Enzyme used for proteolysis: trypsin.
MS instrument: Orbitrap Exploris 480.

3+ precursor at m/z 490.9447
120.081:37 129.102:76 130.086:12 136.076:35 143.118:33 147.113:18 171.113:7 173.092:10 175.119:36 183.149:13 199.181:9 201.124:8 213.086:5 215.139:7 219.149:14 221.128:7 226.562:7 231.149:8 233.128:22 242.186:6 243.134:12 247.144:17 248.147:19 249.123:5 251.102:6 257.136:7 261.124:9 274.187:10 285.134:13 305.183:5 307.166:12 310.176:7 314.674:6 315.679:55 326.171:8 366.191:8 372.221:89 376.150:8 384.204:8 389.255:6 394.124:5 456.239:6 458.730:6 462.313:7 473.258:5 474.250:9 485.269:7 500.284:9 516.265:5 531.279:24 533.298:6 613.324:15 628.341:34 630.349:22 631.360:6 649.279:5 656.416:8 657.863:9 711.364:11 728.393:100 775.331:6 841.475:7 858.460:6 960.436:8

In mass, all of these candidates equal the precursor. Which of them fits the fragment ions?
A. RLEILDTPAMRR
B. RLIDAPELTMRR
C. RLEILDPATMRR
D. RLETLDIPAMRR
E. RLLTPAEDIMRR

Answer: D
How many b and y ions does each candidate match? 6 for A, 2 for B, 2 for C, 10 for D and 2 for E.

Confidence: 0.99
Marked peaks:
  728.393 b6
  372.221 y6(2+)
  315.679 y5(2+)
  175.119 y1
  630.349 y5
  613.324 y5-17
  307.166 y5-17(2+)
  711.364 b6-17
  657.863 y11(2+)
  500.284 b4
  326.171 internal DIP
  841.475 b7
  485.269 precursor-17(3+)
  456.239 internal PAMR
  533.298 y4
  858.460 y7